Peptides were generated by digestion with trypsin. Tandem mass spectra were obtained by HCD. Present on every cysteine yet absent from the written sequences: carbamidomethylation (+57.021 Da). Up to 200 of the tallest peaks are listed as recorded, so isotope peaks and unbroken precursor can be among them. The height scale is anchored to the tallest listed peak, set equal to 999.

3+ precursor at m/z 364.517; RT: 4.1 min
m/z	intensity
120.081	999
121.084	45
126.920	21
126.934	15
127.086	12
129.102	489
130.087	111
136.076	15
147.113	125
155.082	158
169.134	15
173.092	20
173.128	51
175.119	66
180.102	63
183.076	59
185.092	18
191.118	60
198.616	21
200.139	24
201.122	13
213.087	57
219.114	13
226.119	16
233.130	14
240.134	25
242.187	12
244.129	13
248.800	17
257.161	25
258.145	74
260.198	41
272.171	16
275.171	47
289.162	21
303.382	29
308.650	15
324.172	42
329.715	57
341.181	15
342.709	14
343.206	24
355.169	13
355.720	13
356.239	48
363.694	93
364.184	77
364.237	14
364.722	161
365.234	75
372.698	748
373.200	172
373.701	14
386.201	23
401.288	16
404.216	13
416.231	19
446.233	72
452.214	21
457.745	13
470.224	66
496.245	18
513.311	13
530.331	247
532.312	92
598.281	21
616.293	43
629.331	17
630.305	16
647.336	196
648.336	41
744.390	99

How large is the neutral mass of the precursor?
The value is 1090.529 Da, the product of (m/z − 1.00728) and 3.

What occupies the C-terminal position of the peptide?
Lysine, written K.

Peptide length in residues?
The peptide is 9 residues long.

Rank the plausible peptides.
{"EAFPDKEQK": 0.99}

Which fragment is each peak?
120.081  F immonium
372.698  y6++
129.102  y1-H2O+
647.336  y5+
373.200  y6++ 13C
147.113  y1+
130.087  y1-NH3+
744.390  y6+
532.312  y4+
258.145  y2-NH3+
446.233  y7++
470.224  int. PDKE
191.118  int. AF-CO
183.076  b2-H2O+
213.087  int. PD
275.171  y2+
121.084  F immonium 13C
324.172  y5++
648.336  y5+ 13C
257.161  y2-H2O+
386.201  y3-H2O+
598.281  int. PDKEQ
173.092  a2+
185.092  int. PD-CO
248.800  y6+++
629.331  y5-H2O+
630.305  y5-NH3+
341.181  int. PDK
373.701  y6++ 13C2
219.114  int. AF
244.129  int. DK
404.216  y3+